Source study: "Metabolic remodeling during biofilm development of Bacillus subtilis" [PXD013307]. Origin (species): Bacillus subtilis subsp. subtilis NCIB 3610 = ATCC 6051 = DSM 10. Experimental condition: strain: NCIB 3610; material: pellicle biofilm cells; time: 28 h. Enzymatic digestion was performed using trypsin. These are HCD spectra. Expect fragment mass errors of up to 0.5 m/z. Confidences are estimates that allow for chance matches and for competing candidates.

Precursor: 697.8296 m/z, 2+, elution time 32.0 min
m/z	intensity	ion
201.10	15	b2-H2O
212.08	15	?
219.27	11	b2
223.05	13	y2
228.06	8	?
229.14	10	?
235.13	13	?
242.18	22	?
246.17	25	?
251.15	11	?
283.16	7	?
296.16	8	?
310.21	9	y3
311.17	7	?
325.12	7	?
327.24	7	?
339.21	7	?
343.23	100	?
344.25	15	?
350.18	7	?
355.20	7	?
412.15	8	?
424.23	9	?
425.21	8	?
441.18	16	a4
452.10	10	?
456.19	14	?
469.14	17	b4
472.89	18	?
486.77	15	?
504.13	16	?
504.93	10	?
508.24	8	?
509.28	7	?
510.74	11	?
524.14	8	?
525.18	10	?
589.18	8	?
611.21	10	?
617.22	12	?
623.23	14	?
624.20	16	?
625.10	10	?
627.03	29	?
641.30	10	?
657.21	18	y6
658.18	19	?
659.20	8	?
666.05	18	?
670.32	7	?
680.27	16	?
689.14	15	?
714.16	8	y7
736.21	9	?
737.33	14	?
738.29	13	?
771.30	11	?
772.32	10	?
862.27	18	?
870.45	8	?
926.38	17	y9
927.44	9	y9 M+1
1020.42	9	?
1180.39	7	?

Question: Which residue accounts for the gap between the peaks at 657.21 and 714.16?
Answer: The peaks are 56.95 apart, matching glycine (G) with residue mass 57.02.

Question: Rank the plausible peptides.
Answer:
#1 FALHPDGPHLSM(ox)G, 99%

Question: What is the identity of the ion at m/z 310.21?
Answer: Peak at m/z 310.21, assigned y3: the last 3 residues (SMG), charge 1+.

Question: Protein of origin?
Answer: Ferri-bacillibactin esterase BesA (besA, O32102), residues 277 to 289.

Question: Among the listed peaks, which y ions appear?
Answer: y2, y3, y6, y7 and y9.

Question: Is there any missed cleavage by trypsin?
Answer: Zero missed sites.